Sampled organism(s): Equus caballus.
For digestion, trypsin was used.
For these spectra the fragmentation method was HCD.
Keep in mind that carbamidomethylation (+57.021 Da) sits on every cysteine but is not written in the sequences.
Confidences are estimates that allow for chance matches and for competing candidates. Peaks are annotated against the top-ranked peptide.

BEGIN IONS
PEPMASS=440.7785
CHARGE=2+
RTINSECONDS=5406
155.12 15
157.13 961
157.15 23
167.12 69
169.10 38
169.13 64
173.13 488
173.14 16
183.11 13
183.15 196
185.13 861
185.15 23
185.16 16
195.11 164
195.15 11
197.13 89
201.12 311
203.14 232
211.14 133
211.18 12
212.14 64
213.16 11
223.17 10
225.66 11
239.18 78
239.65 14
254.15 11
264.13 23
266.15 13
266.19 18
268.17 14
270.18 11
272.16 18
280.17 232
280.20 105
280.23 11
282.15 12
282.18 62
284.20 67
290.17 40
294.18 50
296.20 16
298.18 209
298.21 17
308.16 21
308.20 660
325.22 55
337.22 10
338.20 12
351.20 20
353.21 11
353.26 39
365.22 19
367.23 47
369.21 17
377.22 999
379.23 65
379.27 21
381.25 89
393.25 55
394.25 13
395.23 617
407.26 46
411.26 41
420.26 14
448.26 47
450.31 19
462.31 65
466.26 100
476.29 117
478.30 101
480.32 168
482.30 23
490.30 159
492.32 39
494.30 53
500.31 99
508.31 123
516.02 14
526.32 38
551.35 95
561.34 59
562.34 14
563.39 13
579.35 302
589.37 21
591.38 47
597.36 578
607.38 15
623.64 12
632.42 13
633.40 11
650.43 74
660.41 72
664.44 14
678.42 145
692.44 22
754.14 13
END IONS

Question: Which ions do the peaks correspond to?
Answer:
203.14: y2 +LA
290.17: y3 +S
500.31: y5 +PI
597.36: y6 +P
185.13: b2 +AL
284.20: b3 +V
381.25: b4 +P
478.30: b5 +P
591.38: b6 +I
678.42: b7 +S
272.16: y3-18
482.30: y5-18
579.35: y6-18
167.12: b2-18
266.19: b3-18
660.41: b7-18
157.13: a2
353.26: a4
450.31: a5
563.39: a6
280.17: internal PIS-18
294.18: internal VPP
298.18: internal PIS
308.20: internal PPI
395.23: internal PPIS
407.26: internal LVPP
411.26: internal PISL
508.31: internal PPISL

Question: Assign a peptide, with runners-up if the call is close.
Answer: ALVPPISLA [firm]

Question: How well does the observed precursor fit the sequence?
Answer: Error -0.6 ppm vs. calculated m/z 440.7788.

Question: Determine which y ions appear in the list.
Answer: y2, y3, y5 and y6.

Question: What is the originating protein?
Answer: Cystathionine gamma-lyase (CTH, A0A9L0R180), residues 63 to 71.

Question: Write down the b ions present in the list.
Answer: b2, b3, b4, b5, b6 and b7.